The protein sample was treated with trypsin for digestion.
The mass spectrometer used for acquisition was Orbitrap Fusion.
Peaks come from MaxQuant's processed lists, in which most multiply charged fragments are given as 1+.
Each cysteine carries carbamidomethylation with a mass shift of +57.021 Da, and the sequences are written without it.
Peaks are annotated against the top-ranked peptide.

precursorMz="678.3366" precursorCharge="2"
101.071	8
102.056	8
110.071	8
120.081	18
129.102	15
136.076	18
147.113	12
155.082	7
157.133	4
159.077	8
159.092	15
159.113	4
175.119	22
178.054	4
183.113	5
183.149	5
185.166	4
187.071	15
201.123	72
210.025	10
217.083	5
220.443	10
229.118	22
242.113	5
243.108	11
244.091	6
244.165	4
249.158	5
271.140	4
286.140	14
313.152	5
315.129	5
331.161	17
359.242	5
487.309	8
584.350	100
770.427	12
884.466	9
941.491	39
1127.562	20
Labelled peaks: [(175.119, "y1 +R"), (359.242, "y3 +AL"), (584.350, "y5 +PQ"), (770.427, "y6 +W"), (884.466, "y7 +N"), (941.491, "y8 +G"), (1127.562, "y10 +GE"), (229.118, "b2 +DL"), (286.140, "b3 +G"), (201.123, "a2"), (159.077, "internal-GE-CO"), (187.071, "internal-GE"), (244.091, "internal-GEG"), (101.071, "imm. Q"), (102.056, "imm. E"), (159.092, "imm. W")]
Best hit: DLGEGNWPQALR (0.99)
Mods: none; Chemical formula: C59H90N18O19; Calculated monoisotopic mass: 1354.6630 Da; Error: -3.2 ppm; Backbone bonds with an ion: 8 of 11; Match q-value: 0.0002